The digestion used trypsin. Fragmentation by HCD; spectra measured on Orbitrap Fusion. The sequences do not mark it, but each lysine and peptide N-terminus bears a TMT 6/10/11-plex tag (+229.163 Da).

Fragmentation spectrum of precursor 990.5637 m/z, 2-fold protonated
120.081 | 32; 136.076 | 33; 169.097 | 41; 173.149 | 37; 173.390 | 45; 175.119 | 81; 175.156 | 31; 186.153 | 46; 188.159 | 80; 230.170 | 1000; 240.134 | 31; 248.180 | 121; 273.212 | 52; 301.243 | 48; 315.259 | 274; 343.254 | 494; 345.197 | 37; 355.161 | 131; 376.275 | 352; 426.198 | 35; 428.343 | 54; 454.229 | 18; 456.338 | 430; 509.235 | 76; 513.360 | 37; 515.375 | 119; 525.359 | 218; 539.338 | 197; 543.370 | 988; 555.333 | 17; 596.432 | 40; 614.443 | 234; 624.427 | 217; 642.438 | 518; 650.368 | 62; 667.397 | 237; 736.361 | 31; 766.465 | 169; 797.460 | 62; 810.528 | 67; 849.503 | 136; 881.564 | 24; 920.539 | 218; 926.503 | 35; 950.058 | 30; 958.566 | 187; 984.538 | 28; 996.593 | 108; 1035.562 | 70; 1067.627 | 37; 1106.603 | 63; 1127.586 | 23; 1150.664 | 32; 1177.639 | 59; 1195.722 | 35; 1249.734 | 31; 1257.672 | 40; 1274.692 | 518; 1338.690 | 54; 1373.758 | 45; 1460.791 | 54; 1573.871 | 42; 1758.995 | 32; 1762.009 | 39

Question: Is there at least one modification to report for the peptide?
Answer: Yes, it bears oxidation on M10.

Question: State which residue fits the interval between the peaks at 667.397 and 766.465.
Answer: The spacing of 99.068 matches valine (V), whose residue mass is 99.068.

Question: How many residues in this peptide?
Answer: Its length is 14 residues.

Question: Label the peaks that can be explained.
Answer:
136.076,Imm-Y
169.097,internal PA
230.170,intact tag
240.134,internal PAA
315.259,a_1
343.254,b_1
355.161,internal PAAD
376.275,y_1
426.198,internal PAADA
428.343,a_2
456.338,b_2
515.375,a_3
525.359,b_3-H2O
539.338,y_2
543.370,b_3
614.443,a_4
624.427,b_4-H2O
642.438,b_4
650.368,y_3-NH3
667.397,y_3
766.465,y_4
810.528,b_6
849.503,y_5-CH4SO
881.564,b_7
920.539,y_6-CH4SO
958.566,parent-CH4SO++
984.538,y_6
996.593,b_8
1035.562,y_7-CH4SO
1067.627,b_9
1106.603,y_8-CH4SO
1150.664,b_10-CH4SO
1177.639,y_9-CH4SO
1249.734,b_11-CH4SO
1274.692,y_10-CH4SO
1338.690,y_10
1373.758,y_11-CH4SO
1460.791,y_12-CH4SO
1573.871,y_13-CH4SO

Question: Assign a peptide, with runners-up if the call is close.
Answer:
1. LLSVPAADAM(+15.99)VQYK: 99%